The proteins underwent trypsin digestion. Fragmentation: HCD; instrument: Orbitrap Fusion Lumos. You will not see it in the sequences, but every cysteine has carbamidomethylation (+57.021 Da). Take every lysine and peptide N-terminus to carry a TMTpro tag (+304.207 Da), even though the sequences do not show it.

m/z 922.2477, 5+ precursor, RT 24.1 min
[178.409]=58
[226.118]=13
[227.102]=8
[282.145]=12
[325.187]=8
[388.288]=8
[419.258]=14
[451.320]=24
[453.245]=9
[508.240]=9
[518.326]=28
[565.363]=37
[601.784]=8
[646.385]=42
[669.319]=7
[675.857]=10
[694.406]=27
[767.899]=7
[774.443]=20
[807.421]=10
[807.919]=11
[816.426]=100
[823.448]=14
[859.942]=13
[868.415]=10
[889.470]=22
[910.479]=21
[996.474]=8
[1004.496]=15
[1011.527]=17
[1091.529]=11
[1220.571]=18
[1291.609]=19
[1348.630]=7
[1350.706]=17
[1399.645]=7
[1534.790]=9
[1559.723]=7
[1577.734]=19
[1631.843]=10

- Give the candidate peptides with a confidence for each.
  NVQQDN(+0.98)SEAGTQPQVQTDAQQTSQSPPSPELTSEENK, 0.99

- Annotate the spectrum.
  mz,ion
226.118,int(QP)
227.102,int(PE)
282.145,int(SPP)
325.187,int(PQV)
419.258,b1
451.320,y1
453.245,int(QPQV)
508.240,int(PPSPE)
518.326,b2
565.363,y2
646.385,b3
669.319,int(PQVQTD)
675.857,y9++
694.406,y3
767.899,y11++
774.443,b4
807.421,y12-H2O++
807.919,y12-NH3++
816.426,y12++
823.448,y4
859.942,y13++
889.470,b5
910.479,y5
1004.496,b6
1011.527,y6
1091.529,b7
1220.571,b8
1291.609,b9
1348.630,b10
1350.706,y9
1534.790,y11
1559.723,b12-H2O
1577.734,b12
1631.843,y12

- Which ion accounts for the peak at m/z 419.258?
  Assignment for m/z 419.258: b1, i.e. the first residue (N), charge 1+.